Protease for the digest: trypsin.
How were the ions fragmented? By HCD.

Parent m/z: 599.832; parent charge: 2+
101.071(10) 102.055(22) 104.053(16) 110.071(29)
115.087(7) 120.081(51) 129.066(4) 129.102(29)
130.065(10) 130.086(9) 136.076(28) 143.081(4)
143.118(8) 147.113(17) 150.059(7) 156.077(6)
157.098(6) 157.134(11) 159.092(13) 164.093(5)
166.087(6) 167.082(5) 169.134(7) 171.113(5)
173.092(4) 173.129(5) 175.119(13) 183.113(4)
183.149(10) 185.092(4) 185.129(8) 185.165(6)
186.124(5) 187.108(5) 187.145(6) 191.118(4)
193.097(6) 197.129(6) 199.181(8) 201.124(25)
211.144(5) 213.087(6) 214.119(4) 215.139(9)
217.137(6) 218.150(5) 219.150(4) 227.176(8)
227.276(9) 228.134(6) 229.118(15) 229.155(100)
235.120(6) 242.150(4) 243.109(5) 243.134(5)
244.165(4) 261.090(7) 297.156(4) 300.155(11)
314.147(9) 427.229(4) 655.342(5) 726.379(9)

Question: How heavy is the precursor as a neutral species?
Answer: 1197.649 Da; that is (m/z − 1.00728) times 2.

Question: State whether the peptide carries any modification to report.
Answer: None.

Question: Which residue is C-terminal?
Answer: It is leucine or isoleucine (L/I).

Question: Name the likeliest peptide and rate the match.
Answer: DLALNQAMIPL
Est. probability: 99%

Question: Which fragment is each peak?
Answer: 229.155 [y2], 201.124 [a2], 104.053 [immonium M], 229.118 [b2], 300.155 [b3], 101.071 [immonium Q], 314.147 [int(NQA)], 726.379 [b7], 211.144 [y2-H2O], 655.342 [b6], 427.229 [int(ALNQ)]